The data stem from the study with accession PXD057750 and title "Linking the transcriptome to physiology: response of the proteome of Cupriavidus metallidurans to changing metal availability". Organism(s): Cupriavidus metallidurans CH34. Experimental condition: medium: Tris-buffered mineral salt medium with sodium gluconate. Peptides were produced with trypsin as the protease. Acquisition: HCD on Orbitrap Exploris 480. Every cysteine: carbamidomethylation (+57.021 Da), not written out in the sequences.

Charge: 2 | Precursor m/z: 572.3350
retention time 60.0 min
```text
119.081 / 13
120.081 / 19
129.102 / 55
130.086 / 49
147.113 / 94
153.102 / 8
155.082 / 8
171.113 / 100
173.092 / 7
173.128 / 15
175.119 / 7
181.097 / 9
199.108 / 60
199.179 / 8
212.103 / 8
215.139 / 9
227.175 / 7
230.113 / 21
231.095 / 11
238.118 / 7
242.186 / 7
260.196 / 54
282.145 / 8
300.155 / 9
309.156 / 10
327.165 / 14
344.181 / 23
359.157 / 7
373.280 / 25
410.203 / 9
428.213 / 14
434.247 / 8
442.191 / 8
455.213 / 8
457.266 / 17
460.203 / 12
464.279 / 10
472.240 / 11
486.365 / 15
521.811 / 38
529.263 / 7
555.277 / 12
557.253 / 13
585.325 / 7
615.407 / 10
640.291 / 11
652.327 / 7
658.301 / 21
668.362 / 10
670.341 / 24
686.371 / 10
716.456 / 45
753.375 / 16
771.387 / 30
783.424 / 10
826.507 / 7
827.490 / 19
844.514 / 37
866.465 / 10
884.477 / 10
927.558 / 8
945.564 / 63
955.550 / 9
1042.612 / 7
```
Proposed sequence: QTADLIELIK - 55%; QTADLEILIK - 40%
The peaks leave doubt about the order of one residue pair.
Neutral mass: 1142.655 Da
Fragment annotation for the first candidate:
```text
119.081 / 13 [?]
120.081 / 19 [?]
129.102 / 55 [y1-H2O]
130.086 / 49 [y1-NH3]
147.113 / 94 [y1]
153.102 / 8 [?]
155.082 / 8 [?]
171.113 / 100 [?]
173.092 / 7 [?]
173.128 / 15 [?]
175.119 / 7 [?]
181.097 / 9 [?]
199.108 / 60 [?]
199.179 / 8 [?]
212.103 / 8 [b2-H2O]
215.139 / 9 [?]
227.175 / 7 [?]
230.113 / 21 [b2]
231.095 / 11 [?]
238.118 / 7 [?]
242.186 / 7 [y2-H2O]
260.196 / 54 [y2]
282.145 / 8 [?]
300.155 / 9 [int ADL]
309.156 / 10 [?]
327.165 / 14 [?]
344.181 / 23 [?]
359.157 / 7 [?]
373.280 / 25 [y3]
410.203 / 9 [?]
428.213 / 14 [?]
434.247 / 8 [?]
442.191 / 8 [?]
455.213 / 8 [?]
457.266 / 17 [?]
460.203 / 12 [?]
464.279 / 10 [?]
472.240 / 11 [?]
486.365 / 15 [?]
521.811 / 38 [?]
529.263 / 7 [b5]
555.277 / 12 [?]
557.253 / 13 [?]
585.325 / 7 [?]
615.407 / 10 [y5]
640.291 / 11 [?]
652.327 / 7 [?]
658.301 / 21 [?]
668.362 / 10 [?]
670.341 / 24 [?]
686.371 / 10 [?]
716.456 / 45 [?]
753.375 / 16 [b7-H2O]
771.387 / 30 [b7]
783.424 / 10 [?]
826.507 / 7 [?]
827.490 / 19 [?]
844.514 / 37 [?]
866.465 / 10 [b8-H2O]
884.477 / 10 [b8]
927.558 / 8 [?]
945.564 / 63 [?]
955.550 / 9 [?]
1042.612 / 7 [?]
```